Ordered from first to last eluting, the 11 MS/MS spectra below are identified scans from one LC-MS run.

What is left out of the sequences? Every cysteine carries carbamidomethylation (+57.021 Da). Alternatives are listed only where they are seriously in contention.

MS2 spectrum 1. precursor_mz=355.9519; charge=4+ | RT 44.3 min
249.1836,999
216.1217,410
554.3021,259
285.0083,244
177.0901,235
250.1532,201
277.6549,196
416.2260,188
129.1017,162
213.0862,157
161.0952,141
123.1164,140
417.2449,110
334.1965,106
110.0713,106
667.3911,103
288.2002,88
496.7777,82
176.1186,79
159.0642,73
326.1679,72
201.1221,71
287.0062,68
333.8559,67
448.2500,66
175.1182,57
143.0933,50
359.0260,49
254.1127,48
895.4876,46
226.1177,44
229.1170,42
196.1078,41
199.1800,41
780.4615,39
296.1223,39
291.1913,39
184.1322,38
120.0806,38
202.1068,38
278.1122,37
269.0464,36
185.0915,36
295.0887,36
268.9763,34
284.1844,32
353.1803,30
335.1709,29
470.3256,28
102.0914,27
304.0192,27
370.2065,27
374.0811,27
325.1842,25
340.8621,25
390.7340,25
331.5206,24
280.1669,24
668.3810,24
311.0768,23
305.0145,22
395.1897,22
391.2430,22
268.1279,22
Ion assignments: 110.07 is imm(H), 175.12 is y1, 277.65 is y4++, 288.20 is y2, 326.17 is int PDI, 331.52 is y8+++, 334.20 is y5++, 390.73 is y6++, 416.23 is b11+++, 417.24 is y3, 448.25 is y7++, 496.78 is y8++, 554.30 is y4, 667.39 is y5, 780.46 is y6, 895.49 is y7
Candidate: NSKVPDIIHELR
Assignment confidence: high
Formula: C62H105N19O19 | Monoisotopic mass: 1419.7834 Da | Source protein: UDP-glucose/GDP-mannose dehydrogenase family protein (NITMOv2_3370, A0A0K2GGL3) | Residues: 332-343

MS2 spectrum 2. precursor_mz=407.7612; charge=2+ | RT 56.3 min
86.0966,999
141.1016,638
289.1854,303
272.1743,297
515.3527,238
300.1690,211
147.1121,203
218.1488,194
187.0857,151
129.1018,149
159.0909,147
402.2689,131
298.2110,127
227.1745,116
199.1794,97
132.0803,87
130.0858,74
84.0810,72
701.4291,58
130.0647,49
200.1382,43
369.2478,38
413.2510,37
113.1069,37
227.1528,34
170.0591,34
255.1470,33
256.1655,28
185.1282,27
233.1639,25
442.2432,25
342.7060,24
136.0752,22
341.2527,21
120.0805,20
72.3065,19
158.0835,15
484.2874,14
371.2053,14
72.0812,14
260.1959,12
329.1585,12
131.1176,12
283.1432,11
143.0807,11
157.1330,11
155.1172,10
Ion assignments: 84.08 is imm(K-NH3), 86.10 is imm(L/I), 129.10 is y1-H2O, 130.09 is y1-NH3, 143.08 is int AA, 147.11 is y1, 157.13 is int IA-CO, 159.09 is imm(W), 185.13 is int IA, 199.18 is int LI-CO, 200.14 is y2-H2O, 218.15 is y2, 227.17 is int LI, 256.17 is int IAA, 272.17 is a2, 289.19 is y3, 298.21 is int LIA, 300.17 is b2, 342.71 is y6-NH3++, 369.25 is int LIAA, 402.27 is y4, 413.25 is b3, 484.29 is int WLIA, 515.35 is y5, 701.43 is y6
Candidate: LWLIAAK
Assignment confidence: high
Formula: C41H67N9O8 | Monoisotopic mass: 813.5113 Da | Source protein: Putative Peptidyl-prolyl cis-trans isomerase D (NITMOv2_0866, A0A0K2G8J9) | Residues: 94-100

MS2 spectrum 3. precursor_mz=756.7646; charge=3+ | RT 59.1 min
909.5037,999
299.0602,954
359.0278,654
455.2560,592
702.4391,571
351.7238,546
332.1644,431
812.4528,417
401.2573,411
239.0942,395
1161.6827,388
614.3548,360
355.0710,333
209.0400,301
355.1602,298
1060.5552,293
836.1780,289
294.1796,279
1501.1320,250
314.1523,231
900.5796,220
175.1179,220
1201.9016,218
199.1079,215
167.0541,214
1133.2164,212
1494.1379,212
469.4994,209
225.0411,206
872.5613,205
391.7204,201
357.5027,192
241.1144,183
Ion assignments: 351.72 is b6++, 355.16 is int PEQ, 401.26 is b7++, 455.26 is y8++, 614.35 is y5, 702.44 is b6, 812.45 is y7, 900.58 is b8, 909.50 is y8, 1161.68 is b11
Candidate: VVLRPHVVFGGPTPPTPEQLK
Assignment confidence: fairly high
Formula: C106H170N28O27 | Monoisotopic mass: 2267.2790 Da | Source protein: OsmC family protein (NITMOv2_0455, A0A0K2G7D7) | Residues: 104-124

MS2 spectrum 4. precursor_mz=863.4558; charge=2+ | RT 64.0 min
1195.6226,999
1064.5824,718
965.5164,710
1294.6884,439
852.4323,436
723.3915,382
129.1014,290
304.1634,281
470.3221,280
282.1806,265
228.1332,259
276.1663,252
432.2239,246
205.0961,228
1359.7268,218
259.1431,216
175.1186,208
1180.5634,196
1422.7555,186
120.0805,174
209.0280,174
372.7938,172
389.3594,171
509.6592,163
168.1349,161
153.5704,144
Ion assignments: 120.08 is imm(F), 175.12 is y1, 205.10 is b2, 228.13 is int VQ, 276.17 is a3, 304.16 is b3, 432.22 is b4, 723.39 is y7, 852.43 is y8, 965.52 is y9, 1064.58 is y10, 1195.62 is y11, 1294.69 is y12, 1422.76 is y13
Candidate: FGVQVMVLESGPHVAR
Assignment confidence: high
Formula: C77H124N22O21S | Monoisotopic mass: 1724.9032 Da | Source protein: Mercuric reductase (merA, A0A0K2GIB4) | Residues: 279-294

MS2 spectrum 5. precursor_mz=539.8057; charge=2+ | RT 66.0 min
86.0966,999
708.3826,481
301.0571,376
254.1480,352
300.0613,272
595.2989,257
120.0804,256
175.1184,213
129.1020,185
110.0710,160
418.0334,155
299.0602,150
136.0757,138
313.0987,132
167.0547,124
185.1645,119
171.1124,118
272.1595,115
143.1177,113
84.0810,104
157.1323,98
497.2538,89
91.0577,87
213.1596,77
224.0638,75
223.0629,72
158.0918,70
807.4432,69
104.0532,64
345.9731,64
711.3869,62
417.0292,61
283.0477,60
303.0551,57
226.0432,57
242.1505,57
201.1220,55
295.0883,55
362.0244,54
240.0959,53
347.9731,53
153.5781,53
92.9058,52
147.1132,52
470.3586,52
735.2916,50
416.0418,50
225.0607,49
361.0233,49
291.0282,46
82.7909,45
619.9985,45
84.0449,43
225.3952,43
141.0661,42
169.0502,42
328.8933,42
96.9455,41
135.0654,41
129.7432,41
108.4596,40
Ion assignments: 86.10 is imm(L/I), 104.05 is imm(M), 120.08 is imm(F), 141.07 is b2-H2O, 158.09 is y1-NH3, 175.12 is y1, 185.16 is int LV-CO, 213.16 is int LV, 254.15 is b3-H2O, 272.16 is b3, 595.30 is y5, 708.38 is y6, 807.44 is y7
Candidate: GTLVIFMAAR
Assignment confidence: fairly high
Formula: C49H83N13O12S | Monoisotopic mass: 1077.6005 Da | Source protein: uroporphyrinogen-III C-methyltransferase (cobA, A0A0K2GAM7) | Residues: 172-181

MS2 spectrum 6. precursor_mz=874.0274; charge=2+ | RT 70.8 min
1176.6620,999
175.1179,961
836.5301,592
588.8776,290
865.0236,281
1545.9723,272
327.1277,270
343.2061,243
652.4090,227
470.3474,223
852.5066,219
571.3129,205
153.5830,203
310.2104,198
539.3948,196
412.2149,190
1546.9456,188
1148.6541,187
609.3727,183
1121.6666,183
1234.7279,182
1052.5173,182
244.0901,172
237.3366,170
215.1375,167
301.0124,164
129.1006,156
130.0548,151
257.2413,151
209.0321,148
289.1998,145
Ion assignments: 175.12 is y1, 215.14 is b2, 310.21 is b3-H2O, 588.88 is y11++, 609.37 is y6-NH3, 836.53 is y8, 865.02 is p-H2O++, 1121.67 is b10
Candidate: LTINEALRPIPGVVVR
Assignment confidence: fairly high
Formula: C79H139N23O21 | Monoisotopic mass: 1746.0516 Da | Source protein: Iron(III) dicitrate transport protein FecA (fecA, A0A0K2G9R9) | Residues: 133-148

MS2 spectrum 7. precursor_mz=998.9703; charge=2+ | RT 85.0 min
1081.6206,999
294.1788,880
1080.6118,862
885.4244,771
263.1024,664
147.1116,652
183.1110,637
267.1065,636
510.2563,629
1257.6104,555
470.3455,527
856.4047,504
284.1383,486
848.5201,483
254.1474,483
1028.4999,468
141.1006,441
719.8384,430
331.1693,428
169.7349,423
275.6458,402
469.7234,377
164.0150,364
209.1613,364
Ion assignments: 147.11 is y1, 263.10 is b2, 294.18 is y2, 510.26 is y4, 856.40 is y8, 1028.50 is y10
Candidate: FDMPLHEVTAFGAASEFK
Assignment confidence: fairly high
Formula: C92H133N21O27S | Monoisotopic mass: 1995.9400 Da | Source protein: Aspartate--tRNA(Asp/Asn) ligase (aspS, A0A0K2GA72) | Residues: 294-311

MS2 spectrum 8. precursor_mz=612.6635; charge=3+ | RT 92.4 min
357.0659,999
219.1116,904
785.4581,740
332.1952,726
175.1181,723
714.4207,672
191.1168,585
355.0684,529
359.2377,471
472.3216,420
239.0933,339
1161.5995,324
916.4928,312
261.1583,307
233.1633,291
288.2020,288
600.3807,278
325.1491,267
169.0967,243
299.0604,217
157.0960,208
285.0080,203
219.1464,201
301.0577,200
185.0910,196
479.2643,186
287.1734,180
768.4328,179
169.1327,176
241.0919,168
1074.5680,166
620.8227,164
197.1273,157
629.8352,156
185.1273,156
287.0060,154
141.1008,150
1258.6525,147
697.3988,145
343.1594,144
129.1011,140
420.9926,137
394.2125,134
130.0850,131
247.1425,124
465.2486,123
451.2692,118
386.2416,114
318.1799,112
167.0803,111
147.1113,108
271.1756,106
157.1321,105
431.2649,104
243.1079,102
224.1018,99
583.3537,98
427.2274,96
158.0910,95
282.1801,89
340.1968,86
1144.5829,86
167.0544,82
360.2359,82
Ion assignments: 157.10 is int PS-CO, 157.13 is int AL-CO, 158.09 is y1-NH3, 167.08 is int PS-H2O, 169.13 is int VP-CO, 175.12 is y1, 185.09 is int PS, 185.13 is int AL, 191.12 is a2, 197.13 is int VP, 219.11 is b2, 219.15 is int FV-CO, 233.16 is int LF-CO, 243.11 is int NQ, 247.14 is int FV, 261.16 is int LF, 271.18 is y2-NH3, 288.20 is y2, 332.20 is b3, 343.16 is int PSGT, 359.24 is y3, 427.23 is int ANQL, 431.26 is int ALFV, 451.27 is a4, 472.32 is y4, 479.26 is b4, 583.35 is y5-NH3, 600.38 is y5, 620.82 is y12-H2O++, 629.84 is y12++, 697.40 is y6-NH3, 714.42 is y6, 768.43 is y7-NH3, 785.46 is y7, 916.49 is y8, 1074.57 is y10, 1144.58 is y11-NH3, 1161.60 is y11, 1258.65 is y12
Candidate: FALFVPSGTMANQLAIR
Assignment confidence: high
Formula: C84H134N22O22S | Monoisotopic mass: 1834.9764 Da | Source protein: L-allo-threonine aldolase (ltaA, A0A0K2GAZ3) | Residues: 51-67

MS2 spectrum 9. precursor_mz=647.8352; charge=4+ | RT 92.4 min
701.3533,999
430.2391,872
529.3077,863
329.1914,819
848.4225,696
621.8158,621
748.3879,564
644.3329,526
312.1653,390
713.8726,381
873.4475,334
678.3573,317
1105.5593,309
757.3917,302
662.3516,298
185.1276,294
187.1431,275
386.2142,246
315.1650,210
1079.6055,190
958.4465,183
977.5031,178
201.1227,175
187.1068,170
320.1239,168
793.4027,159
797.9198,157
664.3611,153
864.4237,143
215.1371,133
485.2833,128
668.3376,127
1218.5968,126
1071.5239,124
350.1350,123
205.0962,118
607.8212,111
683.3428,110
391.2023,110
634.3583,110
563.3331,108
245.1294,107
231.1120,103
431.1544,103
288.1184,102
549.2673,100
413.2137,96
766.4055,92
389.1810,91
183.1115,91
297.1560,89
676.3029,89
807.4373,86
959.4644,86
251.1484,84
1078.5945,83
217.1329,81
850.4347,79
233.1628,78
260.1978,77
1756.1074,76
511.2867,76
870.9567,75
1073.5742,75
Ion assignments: 183.11 is b2-NH3, 185.13 is int AL, 187.11 is int SV, 201.12 is int VT, 205.10 is int FG, 245.13 is int LM, 251.15 is int HI, 297.16 is b3-H2O, 312.17 is y3-NH3, 315.17 is b3, 320.12 is int FGD, 329.19 is y3, 350.14 is int ADY, 413.21 is y4-NH3, 430.24 is y4, 529.31 is y5, 549.27 is b5, 621.82 is b11++, 644.33 is y6, 662.35 is b6, 678.36 is b12++, 683.34 is y7-H2O, 701.35 is y7, 713.87 is b13++, 748.39 is b14-H2O++, 757.39 is b14++, 797.92 is b15-H2O++, 848.42 is y8, 864.42 is b8, 870.96 is b16++, 977.50 is b9, 1071.52 is b20-NH3++, 1105.56 is b10
Candidate: KADYALMALQHIASVQFGDVTPGR
Assignment confidence: high
Formula: C115H182N32O34S | Monoisotopic mass: 2587.3217 Da | Source protein: Putative Transcription factor IscR (NITMOv2_4318, A0A0K2GIK0) | Residues: 7-30

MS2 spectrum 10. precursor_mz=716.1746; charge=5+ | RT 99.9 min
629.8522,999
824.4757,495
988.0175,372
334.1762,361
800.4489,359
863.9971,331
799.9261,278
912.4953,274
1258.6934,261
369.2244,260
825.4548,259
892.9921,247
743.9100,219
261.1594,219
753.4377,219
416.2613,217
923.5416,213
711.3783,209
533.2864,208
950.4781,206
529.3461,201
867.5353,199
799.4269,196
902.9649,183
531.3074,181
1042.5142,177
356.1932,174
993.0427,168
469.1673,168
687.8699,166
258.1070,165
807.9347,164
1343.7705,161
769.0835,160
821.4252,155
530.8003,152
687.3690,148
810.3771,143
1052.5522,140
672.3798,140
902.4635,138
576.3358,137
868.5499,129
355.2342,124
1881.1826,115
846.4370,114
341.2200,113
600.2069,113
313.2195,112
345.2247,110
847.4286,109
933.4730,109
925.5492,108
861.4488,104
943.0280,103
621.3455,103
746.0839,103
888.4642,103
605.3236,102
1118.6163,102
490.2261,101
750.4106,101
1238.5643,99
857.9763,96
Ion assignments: 341.22 is int VQL, 345.22 is y3, 355.23 is b3, 416.26 is y4, 529.35 is y5, 530.80 is y10++, 621.35 is y12-NH3++, 629.85 is y12++, 687.37 is y13++, 687.87 is y13++ iso1, 743.91 is y14++, 753.44 is y7, 799.43 is y15-NH3++, 799.93 is y15-NH3++ iso1, 807.93 is y15++, 824.48 is y8, 892.99 is y17++, 923.54 is y9, 993.04 is y19++, 1258.69 is y12
Candidate: ILQEGGNMAEAVEHLTVAVQLDPTHVASHLALGR
Assignment confidence: fairly high
Formula: C155H254N46O49S | Monoisotopic mass: 3575.8518 Da | Source protein: Uncharacterized protein (NITMOv2_2447, A0A0K2GD27) | Residues: 27-60

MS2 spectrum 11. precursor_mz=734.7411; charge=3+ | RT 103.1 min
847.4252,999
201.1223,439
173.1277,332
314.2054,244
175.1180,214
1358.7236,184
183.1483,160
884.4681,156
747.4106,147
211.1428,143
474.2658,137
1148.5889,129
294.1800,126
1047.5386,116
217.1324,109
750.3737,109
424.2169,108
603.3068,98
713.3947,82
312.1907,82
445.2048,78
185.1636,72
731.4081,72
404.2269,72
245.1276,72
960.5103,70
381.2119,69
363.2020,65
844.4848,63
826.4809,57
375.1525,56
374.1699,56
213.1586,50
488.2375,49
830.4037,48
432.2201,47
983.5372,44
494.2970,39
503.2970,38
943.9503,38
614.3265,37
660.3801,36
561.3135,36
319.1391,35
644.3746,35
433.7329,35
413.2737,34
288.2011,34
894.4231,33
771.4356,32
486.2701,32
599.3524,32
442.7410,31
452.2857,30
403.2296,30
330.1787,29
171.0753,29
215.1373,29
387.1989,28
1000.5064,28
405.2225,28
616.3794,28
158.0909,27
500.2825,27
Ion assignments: 158.09 is y1-NH3, 173.13 is a2, 175.12 is y1, 183.15 is int IP-CO, 185.16 is int VL-CO, 201.12 is b2, 211.14 is int IP, 213.16 is int VL, 215.14 is int LT, 217.13 is int PF-CO, 245.13 is int PF, 294.18 is int PLT-H2O, 312.19 is int PLT, 314.21 is b3, 319.14 is int GFGG, 374.17 is int PFE, 403.23 is y3, 413.27 is b4, 424.22 is y7++, 445.20 is int PFEA, 452.29 is b5-H2O, 474.27 is y4, 599.35 is b6-H2O, 603.31 is y5, 713.39 is b8-H2O, 731.41 is b8, 750.37 is y6, 826.48 is b9-H2O, 830.40 is y7-NH3, 844.48 is b9, 847.43 is y7, 960.51 is y8, 1047.54 is y9, 1148.59 is y10, 1358.72 is y12
Candidate: TVLVGFGGIPLTSLPFEAVER
Assignment confidence: high
Formula: C103H164N24O29 | Monoisotopic mass: 2201.2096 Da | Source protein: Glycosyl transferase family 28 C-terminal domain-containing protein (NITMOv2_2449, A0A0K2GE32) | Residues: 211-231

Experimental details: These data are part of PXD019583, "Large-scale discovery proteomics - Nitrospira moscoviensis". The sample originates from Nitrospira moscoviensis. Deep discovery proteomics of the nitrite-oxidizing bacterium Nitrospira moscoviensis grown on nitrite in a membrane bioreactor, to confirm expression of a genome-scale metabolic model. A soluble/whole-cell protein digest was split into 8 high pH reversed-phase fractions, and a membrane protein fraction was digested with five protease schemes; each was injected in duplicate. Experimental condition: run type: fraction series; strain: M-1; genome: NZ_CP011801.1; material: cells; medium: NOB mineral salts medium with nitrite; setting: membrane bioreactor, steady state; extract: soluble protein fraction, high pH reversed-phase fractionated; fraction: high pH fraction 8. Proteins were proteolysed with trypsin. MS/MS acquired on Q Exactive.